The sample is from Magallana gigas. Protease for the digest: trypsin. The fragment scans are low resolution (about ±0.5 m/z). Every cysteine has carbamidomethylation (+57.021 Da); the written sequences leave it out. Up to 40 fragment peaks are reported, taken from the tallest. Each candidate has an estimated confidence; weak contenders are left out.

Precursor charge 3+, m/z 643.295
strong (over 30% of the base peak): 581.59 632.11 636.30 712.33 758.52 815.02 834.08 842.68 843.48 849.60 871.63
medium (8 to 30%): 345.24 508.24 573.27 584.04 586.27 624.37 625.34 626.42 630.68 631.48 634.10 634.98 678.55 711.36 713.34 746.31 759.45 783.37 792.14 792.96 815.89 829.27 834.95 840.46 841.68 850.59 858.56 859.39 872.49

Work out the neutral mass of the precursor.
Multiplying (m/z − 1.00728) by 3 gives a neutral mass of 1926.863 Da.

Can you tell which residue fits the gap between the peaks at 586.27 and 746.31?
The step is 160.04; cysteine (C) with carbamidomethylation has residue mass 160.03 and matches it.

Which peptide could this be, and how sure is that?
VIDEECLNDGFQYTPK
Certainty: confident

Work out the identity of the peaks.
345.24 y3 | 508.24 y4 | 573.27 b10++ | 586.27 b5 | 636.30 y5 | 746.31 b6 | 783.37 y6 | 834.08 b14-H2O++ | 840.46 y7 | 842.68 b14++ | 858.56 y14++